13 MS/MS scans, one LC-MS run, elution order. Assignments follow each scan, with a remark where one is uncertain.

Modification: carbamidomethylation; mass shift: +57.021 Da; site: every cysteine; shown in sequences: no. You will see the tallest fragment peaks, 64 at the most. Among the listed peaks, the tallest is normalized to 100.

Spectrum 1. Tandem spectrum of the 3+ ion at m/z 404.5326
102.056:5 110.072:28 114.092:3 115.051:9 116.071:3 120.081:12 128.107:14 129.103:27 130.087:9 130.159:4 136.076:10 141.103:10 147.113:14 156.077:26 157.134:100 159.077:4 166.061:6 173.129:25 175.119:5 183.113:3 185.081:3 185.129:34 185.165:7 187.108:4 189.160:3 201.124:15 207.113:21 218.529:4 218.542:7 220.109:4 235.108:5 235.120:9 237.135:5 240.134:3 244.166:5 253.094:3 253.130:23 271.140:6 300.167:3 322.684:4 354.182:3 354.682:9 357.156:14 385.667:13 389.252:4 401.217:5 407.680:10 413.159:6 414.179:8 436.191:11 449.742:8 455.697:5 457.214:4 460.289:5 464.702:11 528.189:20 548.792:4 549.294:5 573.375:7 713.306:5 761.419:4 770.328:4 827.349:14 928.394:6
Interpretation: AIVTGK[GG]DCPH
Confidence: confident, 99%
Calculated mass: 1210.5765 Da
Precursor error: -0.4 ppm
Protein: Engulfment and cell motility protein 2 (ELMO2, Q96JJ3)
Position in protein: 608-617
Neutral mass: 1210.576 Da
Peak identities: imm H = 110.072 | y1 = 156.077 | a2 = 157.134 | internal TG = 159.077 | internal VT-28 = 173.129 | internal VT-18 = 183.113 | b2 = 185.129 | internal VT = 201.124 | y2-18 = 235.120 | y2 = 253.130 | internal GK[GG] = 300.167 | y5^2 = 385.667 | internal TGK[GG] = 401.217 | y3 = 413.159 | y6^2 = 414.179 | y7-18^2 = 455.697 | y7^2 = 464.702 | y4 = 528.189 | y5 = 770.328 | y6 = 827.349 | y7 = 928.394

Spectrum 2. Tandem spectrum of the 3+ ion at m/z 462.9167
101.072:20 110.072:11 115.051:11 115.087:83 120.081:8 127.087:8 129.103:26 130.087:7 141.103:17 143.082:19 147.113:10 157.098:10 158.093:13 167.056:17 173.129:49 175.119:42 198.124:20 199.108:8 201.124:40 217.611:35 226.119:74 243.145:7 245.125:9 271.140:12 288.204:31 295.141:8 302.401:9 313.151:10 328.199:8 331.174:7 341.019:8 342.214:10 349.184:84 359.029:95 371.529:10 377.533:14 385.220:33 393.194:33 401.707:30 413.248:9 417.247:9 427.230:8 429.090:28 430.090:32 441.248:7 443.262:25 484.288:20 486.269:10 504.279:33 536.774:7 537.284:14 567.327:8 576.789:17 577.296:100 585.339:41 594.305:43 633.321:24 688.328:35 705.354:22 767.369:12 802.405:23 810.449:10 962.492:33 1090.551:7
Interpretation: AAK[GG]VTPQIDSSR
Confidence: confident, 99%
Calculated mass: 1385.7263 Da
Precursor error: +1.4 ppm
Protein: Krueppel-like factor 10 (KLF10, Q13118)
Position in protein: 354-365
Neutral mass: 1385.728 Da
Peak identities: imm Q = 101.072 | a2 = 115.087 | b2 = 143.082 | y1-17 = 158.093 | internal VT-28 = 173.129 | y1 = 175.119 | internal PQ-28 = 198.124 | internal TP = 199.108 | internal VT = 201.124 | internal PQ = 226.119 | y2-17 = 245.125 | y3-18 = 331.174 | internal K[GG]V = 342.214 | y3 = 349.184 | b3 = 385.220 | y7-17^2 = 393.194 | y7^2 = 401.707 | internal K[GG]VT = 443.262 | b4 = 484.288 | b5-18 = 567.327 | y5 = 577.296 | b5 = 585.339 | y6-17 = 688.328 | y6 = 705.354 | y7 = 802.405 | b7 = 810.449

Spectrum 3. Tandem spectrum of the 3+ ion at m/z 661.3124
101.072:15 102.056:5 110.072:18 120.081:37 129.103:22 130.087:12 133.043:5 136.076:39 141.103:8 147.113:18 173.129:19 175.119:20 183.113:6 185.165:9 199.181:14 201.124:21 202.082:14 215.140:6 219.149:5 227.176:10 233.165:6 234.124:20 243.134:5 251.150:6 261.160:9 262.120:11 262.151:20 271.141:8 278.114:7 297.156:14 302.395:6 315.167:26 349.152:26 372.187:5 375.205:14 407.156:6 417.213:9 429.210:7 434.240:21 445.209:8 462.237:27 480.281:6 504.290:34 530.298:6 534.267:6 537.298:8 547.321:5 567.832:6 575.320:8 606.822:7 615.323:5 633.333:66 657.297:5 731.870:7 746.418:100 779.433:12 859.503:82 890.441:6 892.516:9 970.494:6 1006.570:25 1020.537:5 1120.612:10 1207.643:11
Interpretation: QADK[GG]CLNFLQDHSYK as its M+1 isotope
Confidence: unlikely, 35%
Neutral mass: 1980.915 Da (M+1 peak)
Peak identities: a1 = 101.072 | imm H = 110.072 | imm F = 120.081 | y1-18 = 129.103 | y1-17 = 130.087 | imm C(cam) = 133.043 | imm Y = 136.076 | y1 = 147.113 | y4 = 534.267 | y7 = 890.441

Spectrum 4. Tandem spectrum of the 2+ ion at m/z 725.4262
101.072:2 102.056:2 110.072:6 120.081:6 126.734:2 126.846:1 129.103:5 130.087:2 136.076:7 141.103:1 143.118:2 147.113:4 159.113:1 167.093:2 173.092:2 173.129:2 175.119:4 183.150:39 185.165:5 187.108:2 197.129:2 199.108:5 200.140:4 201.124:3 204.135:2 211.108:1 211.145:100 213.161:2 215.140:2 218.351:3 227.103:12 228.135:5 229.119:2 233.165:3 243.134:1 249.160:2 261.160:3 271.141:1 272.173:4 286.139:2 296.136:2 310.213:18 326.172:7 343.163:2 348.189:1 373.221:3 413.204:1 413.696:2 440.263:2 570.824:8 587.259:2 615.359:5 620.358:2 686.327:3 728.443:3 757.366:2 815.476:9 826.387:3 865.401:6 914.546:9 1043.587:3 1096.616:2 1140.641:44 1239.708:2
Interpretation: PLVPEVSIK[GG]TPR
Confidence: confident, 99%
Calculated mass: 1448.8351 Da
Precursor error: +1.9 ppm
Protein: Multifunctional protein CAD (CAD, P27708)
Position in protein: 157-168
Neutral mass: 1448.838 Da
Peak identities: imm E = 102.056 | internal VS-28 = 159.113 | internal SI-28 = 173.129 | y1 = 175.119 | a2 = 183.150 | internal LV-28 = 185.165 | internal VS = 187.108 | internal VP = 197.129 | internal TP = 199.108 | internal SI = 201.124 | internal EV-18 = 211.108 | b2 = 211.145 | internal LV = 213.161 | internal PE = 227.103 | internal EV = 229.119 | y2 = 272.173 | b3 = 310.213 | internal VPE = 326.172 | y3 = 373.221 | internal PEVS = 413.204 | y9^2 = 570.824 | y4 = 615.359 | y10^2 = 620.358 | y5 = 728.443 | y6 = 815.476 | y7 = 914.546 | y8 = 1043.587 | y9 = 1140.641 | y10 = 1239.708

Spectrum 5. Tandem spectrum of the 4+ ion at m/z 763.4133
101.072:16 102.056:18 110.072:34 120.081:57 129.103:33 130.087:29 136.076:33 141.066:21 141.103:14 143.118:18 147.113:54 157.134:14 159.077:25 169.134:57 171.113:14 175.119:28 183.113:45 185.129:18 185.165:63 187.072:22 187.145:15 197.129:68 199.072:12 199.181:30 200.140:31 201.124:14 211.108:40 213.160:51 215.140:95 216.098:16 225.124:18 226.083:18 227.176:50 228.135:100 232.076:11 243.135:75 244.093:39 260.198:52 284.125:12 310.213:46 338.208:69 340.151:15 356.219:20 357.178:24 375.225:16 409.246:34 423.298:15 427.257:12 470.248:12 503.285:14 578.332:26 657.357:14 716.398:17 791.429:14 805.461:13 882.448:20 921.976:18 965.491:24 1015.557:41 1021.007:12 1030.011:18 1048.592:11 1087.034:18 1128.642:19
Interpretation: GEPVLLVGETGTGK[GG]TSTIQYLAHITGHR as its M+1 isotope
Confidence: possible, 40%
Neutral mass: 3049.624 Da (M+1 peak)
Peak identities: imm Q = 101.072 | imm E = 102.056 | imm H = 110.072 | imm Y = 136.076 | a2 = 159.077 | y1 = 175.119 | b2 = 187.072 | b3 = 284.125 | y4 = 470.248 | y7 = 791.429

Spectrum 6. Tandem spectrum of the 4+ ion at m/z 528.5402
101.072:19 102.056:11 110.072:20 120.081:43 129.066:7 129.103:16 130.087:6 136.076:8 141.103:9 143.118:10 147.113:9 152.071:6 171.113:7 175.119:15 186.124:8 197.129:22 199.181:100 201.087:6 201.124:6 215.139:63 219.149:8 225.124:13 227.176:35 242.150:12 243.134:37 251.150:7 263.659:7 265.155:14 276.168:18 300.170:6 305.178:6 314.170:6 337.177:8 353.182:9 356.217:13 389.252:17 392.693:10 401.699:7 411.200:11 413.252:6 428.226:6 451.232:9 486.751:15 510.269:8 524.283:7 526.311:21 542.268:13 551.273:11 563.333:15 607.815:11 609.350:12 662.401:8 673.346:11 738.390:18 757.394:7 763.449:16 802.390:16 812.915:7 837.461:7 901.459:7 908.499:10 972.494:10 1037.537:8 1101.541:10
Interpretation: LLEIQGK[GG]IEAVEM[Oxidation]HLTR as its M+1 isotope
Confidence: confident, 99%
Calculated mass: 2109.1252 Da
Protein: General transcription factor 3C polypeptide 4 (GTF3C4, Q9UKN8)
Position in protein: 669-685
Neutral mass: 2110.132 Da (M+1 peak)
Peak identities: imm Q = 101.072 | imm E = 102.056 | imm H = 110.072 | internal AV-28 = 143.118 | internal AV = 171.113 | y1 = 175.119 | y3-18^2 = 186.124 | internal LT-18 = 197.129 | a2 = 199.181 | internal EA = 201.087 | internal LT = 215.139 | internal LE-18 = 225.124 | b2 = 227.176 | internal IQ = 242.150 | internal LE = 243.134 | internal HL = 251.150 | y4^2 = 263.659 | y2 = 276.168 | internal GK[GG] = 300.170 | y5-64^2 = 305.178 | internal IEA = 314.170 | y5^2 = 337.177 | b3 = 356.217 | y3 = 389.252 | y6-18^2 = 392.693 | y6^2 = 401.699 | internal GK[GG]I = 413.252 | internal QGK[GG] = 428.226 | y7^2 = 451.232 | y8^2 = 486.751 | y4 = 526.311 | y9-18^2 = 542.268 | y9^2 = 551.273 | y10^2 = 607.815 | y5-64 = 609.350 | y5 = 673.346 | y6-64 = 738.390 | y12^2 = 757.394 | y6 = 802.390 | y13-17^2 = 812.915 | y7-64 = 837.461 | y7 = 901.459 | y8-64 = 908.499 | y8 = 972.494 | y9-64 = 1037.537 | y9 = 1101.541

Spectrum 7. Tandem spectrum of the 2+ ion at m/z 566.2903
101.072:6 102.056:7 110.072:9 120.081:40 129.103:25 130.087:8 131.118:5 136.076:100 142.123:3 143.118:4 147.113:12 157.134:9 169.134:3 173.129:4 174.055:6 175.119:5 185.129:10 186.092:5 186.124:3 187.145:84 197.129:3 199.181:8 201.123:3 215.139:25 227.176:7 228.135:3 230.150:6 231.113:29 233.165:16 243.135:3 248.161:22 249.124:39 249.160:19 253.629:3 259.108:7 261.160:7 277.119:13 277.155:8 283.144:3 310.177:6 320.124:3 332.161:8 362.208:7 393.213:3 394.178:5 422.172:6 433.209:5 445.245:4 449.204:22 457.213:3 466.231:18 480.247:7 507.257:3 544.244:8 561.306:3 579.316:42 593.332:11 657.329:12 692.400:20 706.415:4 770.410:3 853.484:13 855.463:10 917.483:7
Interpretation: EFYILW[Dioxidation]TK
Confidence: probable, 90%
Calculated mass: 1130.5648 Da
Precursor error: +1.1 ppm
Protein: Calpain-2 catalytic subunit (CAPN2, P17655)
Position in protein: 596-603
Neutral mass: 1130.566 Da
Peak identities: a1 = 102.056 | imm F = 120.081 | y1-18 = 129.103 | y1-17 = 130.087 | imm Y = 136.076 | y1 = 147.113 | internal IL-28 = 199.181 | internal IL = 227.176 | y2-18 = 230.150 | y2 = 248.161 | a2 = 249.124 | internal YI-28 = 249.160 | b2-18 = 259.108 | b2 = 277.119 | internal YI = 277.155 | internal W[Dioxidation]T = 320.124 | internal LW[Dioxidation] = 332.161 | b3-18 = 422.172 | internal LW[Dioxidation]T = 433.209 | internal ILW[Dioxidation] = 445.245 | y3-17 = 449.204 | y3 = 466.231 | y4-18 = 561.306 | y4 = 579.316 | y5 = 692.400 | y6 = 855.463

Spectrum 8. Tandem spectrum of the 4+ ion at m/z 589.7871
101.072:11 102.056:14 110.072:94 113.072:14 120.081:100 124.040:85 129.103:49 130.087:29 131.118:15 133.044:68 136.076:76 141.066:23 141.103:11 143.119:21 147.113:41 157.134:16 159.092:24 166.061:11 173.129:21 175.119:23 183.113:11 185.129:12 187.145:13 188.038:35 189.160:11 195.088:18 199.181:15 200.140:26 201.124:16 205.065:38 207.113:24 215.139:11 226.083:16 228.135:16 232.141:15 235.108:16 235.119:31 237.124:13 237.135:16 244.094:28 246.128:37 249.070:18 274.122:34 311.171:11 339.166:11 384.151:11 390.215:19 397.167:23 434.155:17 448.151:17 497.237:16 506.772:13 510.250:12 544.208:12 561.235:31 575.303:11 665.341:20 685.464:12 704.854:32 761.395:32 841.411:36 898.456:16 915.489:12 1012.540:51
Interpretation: GM[Oxidation]ENILCICVHPHIFQGWK as its M+1 isotope
Confidence: confident, 99%
Calculated mass: 2354.1122 Da
Protein: Sterile alpha motif domain-containing protein 9 (SAMD9, Q5K651)
Position in protein: 569-587
Neutral mass: 2355.119 Da (M+1 peak)
Peak identities: imm Q = 101.072 | imm E = 102.056 | imm H = 110.072 | imm F = 120.081 | y1-18 = 129.103 | y1-17 = 130.087 | imm C(cam) = 133.044 | b2-64 = 141.066 | y1 = 147.113 | imm W = 159.092 | b2 = 205.065 | b4-64 = 384.151 | y3 = 390.215 | internal CVH = 397.167 | internal CIC = 434.155 | b4 = 448.151 | b5-64 = 497.237 | y8^2 = 506.772 | internal ICVH = 510.250 | b5-17 = 544.208 | b5 = 561.235 | y9^2 = 575.303 | y5 = 665.341 | y11^2 = 704.854 | y12^2 = 761.395 | y13^2 = 841.411 | y7-17 = 898.456 | y7 = 915.489 | y8 = 1012.540

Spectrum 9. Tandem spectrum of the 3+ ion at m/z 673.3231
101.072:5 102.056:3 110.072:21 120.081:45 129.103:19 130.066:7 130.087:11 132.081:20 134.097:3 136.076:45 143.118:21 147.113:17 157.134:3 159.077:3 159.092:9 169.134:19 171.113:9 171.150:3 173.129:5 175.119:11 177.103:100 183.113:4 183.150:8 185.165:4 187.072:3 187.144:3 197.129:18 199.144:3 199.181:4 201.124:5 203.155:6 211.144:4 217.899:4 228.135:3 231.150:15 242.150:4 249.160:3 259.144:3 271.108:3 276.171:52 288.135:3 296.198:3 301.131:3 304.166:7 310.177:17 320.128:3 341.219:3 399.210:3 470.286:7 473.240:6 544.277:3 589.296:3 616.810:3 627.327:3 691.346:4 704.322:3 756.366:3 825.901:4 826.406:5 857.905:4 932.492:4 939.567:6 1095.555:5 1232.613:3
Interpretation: unidentified
Neutral mass: 2016.947 Da

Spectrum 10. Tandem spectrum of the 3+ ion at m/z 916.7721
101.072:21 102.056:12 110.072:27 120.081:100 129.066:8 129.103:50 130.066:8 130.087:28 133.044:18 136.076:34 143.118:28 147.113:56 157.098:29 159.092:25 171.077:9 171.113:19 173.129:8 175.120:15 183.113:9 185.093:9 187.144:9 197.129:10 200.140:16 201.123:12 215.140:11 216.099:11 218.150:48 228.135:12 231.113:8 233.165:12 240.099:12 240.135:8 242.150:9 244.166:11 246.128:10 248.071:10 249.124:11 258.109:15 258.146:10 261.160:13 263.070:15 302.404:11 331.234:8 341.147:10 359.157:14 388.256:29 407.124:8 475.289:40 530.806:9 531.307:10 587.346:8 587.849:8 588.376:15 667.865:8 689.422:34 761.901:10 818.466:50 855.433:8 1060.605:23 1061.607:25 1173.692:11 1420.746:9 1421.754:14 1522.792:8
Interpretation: VGSDM[Oxidation]TSQQEFTSCLK[GG]ETLSGLAK as its M+1 isotope
Confidence: confident, 98%
Calculated mass: 2746.2790 Da
Protein: Peroxisomal biogenesis factor 19 (PEX19, P40855)
Position in protein: 115-138
Neutral mass: 2747.294 Da (M+1 peak)
Peak identities: imm Q = 101.072 | imm E = 102.056 | imm F = 120.081 | a2 = 129.103 | y1-17 = 130.087 | imm C(cam) = 133.044 | internal GL-28 = 143.118 | y1 = 147.113 | b2 = 157.098 | internal GL = 171.113 | internal TL-28 = 187.144 | internal TL-18 = 197.129 | y2-18 = 200.140 | y2-17 = 201.123 | internal TL = 215.140 | internal SQ = 216.099 | y2 = 218.150 | internal FT-18 = 231.113 | internal QE-18 = 240.099 | internal LSG-18 = 240.135 | internal GLA = 242.150 | internal SC = 248.071 | internal FT = 249.124 | internal QE = 258.109 | internal LSG = 258.146 | internal DM[Oxidation] = 263.070 | y3 = 331.234 | b4-18 = 341.147 | b4 = 359.157 | y4 = 388.256 | internal GSDM[Oxidation] = 407.124 | y5 = 475.289 | y9^2 = 530.806 | y9^2 isotope = 531.307 | y10^2 = 587.346 | y10^2 isotope = 587.849 | y6 = 588.376 | y7 = 689.422 | y8 = 818.466 | y9 = 1060.605 | y9 isotope = 1061.607 | y10 = 1173.692 | y12 = 1420.746 | y12 isotope = 1421.754

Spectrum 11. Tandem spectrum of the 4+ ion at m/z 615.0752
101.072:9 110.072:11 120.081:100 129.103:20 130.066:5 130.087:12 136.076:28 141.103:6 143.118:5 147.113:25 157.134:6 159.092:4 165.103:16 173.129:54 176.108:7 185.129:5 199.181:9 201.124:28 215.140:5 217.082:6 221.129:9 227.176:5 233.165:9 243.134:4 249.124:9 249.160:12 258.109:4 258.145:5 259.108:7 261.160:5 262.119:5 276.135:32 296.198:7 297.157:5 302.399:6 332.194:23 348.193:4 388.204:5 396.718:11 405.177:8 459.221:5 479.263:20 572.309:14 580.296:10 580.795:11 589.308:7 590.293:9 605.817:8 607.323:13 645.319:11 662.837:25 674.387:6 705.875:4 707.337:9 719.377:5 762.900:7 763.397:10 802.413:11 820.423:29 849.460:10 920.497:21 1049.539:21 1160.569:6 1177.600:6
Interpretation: FTK[GG]SELISIFQEAK[GG]QFGQK
Confidence: probable, 90%
Calculated mass: 2456.2700 Da
Precursor error: +0.7 ppm
Protein: Armadillo repeat-containing X-linked protein 5 (ARMCX5, Q6P1M9)
Position in protein: 517-535
Neutral mass: 2456.272 Da
Peak identities: imm Q = 101.072 | imm F = 120.081 | y1-18 = 129.103 | y1-17 = 130.087 | y1 = 147.113 | internal IS-28 = 173.129 | internal LI-28 = 199.181 | internal IS = 201.124 | internal EL-28 = 215.140 | internal SE = 217.082 | a2 = 221.129 | internal LI = 227.176 | internal IF-28 = 233.165 | internal EL = 243.134 | b2 = 249.124 | internal QE = 258.109 | y2-17 = 258.145 | internal IF = 261.160 | internal FQ = 276.135 | y3 = 332.194 | internal SIF = 348.193 | internal FQE = 405.177 | internal K[GG]SE = 459.221 | y4 = 479.263 | internal K[GG]SEL = 572.309 | y9-18^2 = 580.296 | y9-17^2 = 580.795 | y9^2 = 589.308 | y5-17 = 590.293 | y5 = 607.323 | y10^2 = 662.837 | b5 = 707.337 | y11^2 = 719.377 | y12^2 = 762.900 | y12^2 isotope = 763.397 | b6-18 = 802.413 | b6 = 820.423 | y6 = 849.460 | y7 = 920.497 | y8 = 1049.539 | y9-17 = 1160.569 | y9 = 1177.600

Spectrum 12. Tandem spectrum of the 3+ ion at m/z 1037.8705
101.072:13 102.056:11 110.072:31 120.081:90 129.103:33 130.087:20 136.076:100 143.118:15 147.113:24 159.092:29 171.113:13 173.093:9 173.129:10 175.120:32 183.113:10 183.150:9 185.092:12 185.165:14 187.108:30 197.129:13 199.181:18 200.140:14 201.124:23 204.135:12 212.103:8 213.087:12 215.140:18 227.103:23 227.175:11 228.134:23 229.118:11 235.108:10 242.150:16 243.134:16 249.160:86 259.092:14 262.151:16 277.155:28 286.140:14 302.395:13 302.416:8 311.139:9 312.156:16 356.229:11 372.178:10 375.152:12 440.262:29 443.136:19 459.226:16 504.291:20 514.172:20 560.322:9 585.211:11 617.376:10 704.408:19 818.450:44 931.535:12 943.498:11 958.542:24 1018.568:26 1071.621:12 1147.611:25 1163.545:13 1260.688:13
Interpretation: YITGTDILDM[Oxidation]K[GG]LEDILESINSIK[GG]SR
Confidence: unlikely, 35%
Neutral mass: 3110.590 Da
Peak identities: imm E = 102.056 | imm Y = 136.076 | y1 = 175.120 | a2 = 249.160 | y2 = 262.151 | b2 = 277.155 | internal TGTD = 375.152 | y3 = 504.291 | y4 = 617.376 | y5 = 704.408 | y6 = 818.450 | y7 = 931.535 | y8 = 1018.568 | y9 = 1147.611 | y10 = 1260.688

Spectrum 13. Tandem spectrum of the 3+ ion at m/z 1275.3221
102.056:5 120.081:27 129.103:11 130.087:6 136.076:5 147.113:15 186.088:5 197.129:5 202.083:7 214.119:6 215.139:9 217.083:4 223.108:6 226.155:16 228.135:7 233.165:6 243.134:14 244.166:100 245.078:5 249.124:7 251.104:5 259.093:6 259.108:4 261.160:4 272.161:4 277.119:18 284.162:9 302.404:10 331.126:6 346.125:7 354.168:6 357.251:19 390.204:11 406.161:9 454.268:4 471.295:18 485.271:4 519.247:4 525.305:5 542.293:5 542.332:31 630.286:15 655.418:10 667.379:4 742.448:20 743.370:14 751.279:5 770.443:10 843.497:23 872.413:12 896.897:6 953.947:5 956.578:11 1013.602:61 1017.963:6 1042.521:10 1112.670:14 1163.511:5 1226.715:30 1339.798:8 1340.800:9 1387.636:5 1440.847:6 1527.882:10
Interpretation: SNEGK[GG]LEGLTDEFEELEFLSTINVGLTSIANLPK as its M+2 isotope
Confidence: confident, 99%
Calculated mass: 3820.9258 Da
Protein: Acidic leucine-rich nuclear phosphoprotein 32 family member A (ANP32A, P39687)
Position in protein: 29-62
Neutral mass: 3822.944 Da (M+2 peak)
Peak identities: imm E = 102.056 | imm F = 120.081 | y1-18 = 129.103 | y1-17 = 130.087 | y1 = 147.113 | internal AN = 186.088 | internal LT-18 = 197.129 | b2 = 202.083 | internal NV = 214.119 | internal LT = 215.139 | internal TD = 217.083 | y2-18 = 226.155 | internal IN = 228.135 | internal FL-28 = 233.165 | internal LE = 243.134 | y2 = 244.166 | internal DE = 245.078 | internal EF-28 = 249.124 | internal EE = 259.093 | internal EF-18 = 259.108 | internal FL = 261.160 | internal GLT = 272.161 | internal EF = 277.119 | b3 = 331.126 | internal TDE = 346.125 | y3 = 357.251 | internal LEF = 390.204 | internal EFE = 406.161 | y4-17 = 454.268 | y4 = 471.295 | internal K[GG]LE = 485.271 | internal FEEL = 519.247 | y5-17 = 525.305 | internal EGK[GG]L = 542.293 | y5 = 542.332 | b5 = 630.286 | y6 = 655.418 | y7 = 742.448 | b6 = 743.370 | y8 = 843.497 | b7 = 872.413 | b15^2 = 896.897 | y9 = 956.578 | y10 = 1013.602 | b17^2 = 1017.963 | b9 = 1042.521 | y11 = 1112.670 | y12 = 1226.715 | y13 = 1339.798 | y13 isotope = 1340.800 | b12 = 1387.636 | y14 = 1440.847 | y15 = 1527.882

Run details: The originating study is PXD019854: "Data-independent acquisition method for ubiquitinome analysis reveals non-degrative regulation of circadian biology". The sample was obtained from Homo sapiens. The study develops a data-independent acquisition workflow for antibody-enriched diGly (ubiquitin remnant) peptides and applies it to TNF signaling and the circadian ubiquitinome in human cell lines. Experimental condition: strain: U2OS; material: cells; treatment: MG132 (proteasome inhibitor); dose: 10 µM; time: 4 h; medium: DMEM with 10% fetal bovine serum; extract: diGly (K-ε-GG) antibody enrichment; fraction: pool P1. Protease used: trypsin. Which instrument and fragmentation? Q Exactive and HCD.